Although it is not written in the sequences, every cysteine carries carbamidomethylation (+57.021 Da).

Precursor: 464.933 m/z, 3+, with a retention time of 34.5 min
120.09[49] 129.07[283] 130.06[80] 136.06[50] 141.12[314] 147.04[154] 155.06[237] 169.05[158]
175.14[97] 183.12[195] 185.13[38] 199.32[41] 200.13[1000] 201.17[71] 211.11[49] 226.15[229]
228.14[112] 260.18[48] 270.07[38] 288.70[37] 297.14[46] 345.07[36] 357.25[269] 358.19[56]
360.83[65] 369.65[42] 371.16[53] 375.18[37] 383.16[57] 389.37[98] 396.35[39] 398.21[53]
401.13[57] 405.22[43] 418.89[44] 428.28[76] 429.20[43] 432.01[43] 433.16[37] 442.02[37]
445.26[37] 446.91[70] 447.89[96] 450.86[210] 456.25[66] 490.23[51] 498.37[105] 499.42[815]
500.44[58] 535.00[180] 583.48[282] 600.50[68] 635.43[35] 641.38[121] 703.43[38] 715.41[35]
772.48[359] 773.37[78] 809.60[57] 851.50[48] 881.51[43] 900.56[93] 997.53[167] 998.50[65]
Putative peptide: NIPAPKGDATAPLK
ID confidence: 99%
Mods: none | Explained intensity: 59% | Bond coverage: 11 of 13 | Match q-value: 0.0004
Assigned peaks: y1 (147.04) | y2 (260.18) | y3 (357.25) | y4 (428.28) | y6 (600.50) | y7 (715.41) | y8 (772.48) | y9 (900.56) | y9++ (450.86) | y10 (997.53) | y10++ (499.42) | y11++ (535.00) | y12++ (583.48) | y12+++ (389.37) | b2 (228.14) | b4 (396.35) | y1-H2O (129.07) | b2-NH3 (211.11) | a2 (200.13) | a3 (297.14) | y8 iso1 (773.37) | y10 iso1 (998.50)

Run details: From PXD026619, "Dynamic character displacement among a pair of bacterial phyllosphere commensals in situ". The study's record names Rhizobium sp. Leaf68 and Sphingomonas sp. Leaf257. Proteins were cut into peptides with trypsin. Acquired on Orbitrap Fusion with HCD. Fragments were measured at unit resolution, so match them within 0.5 m/z.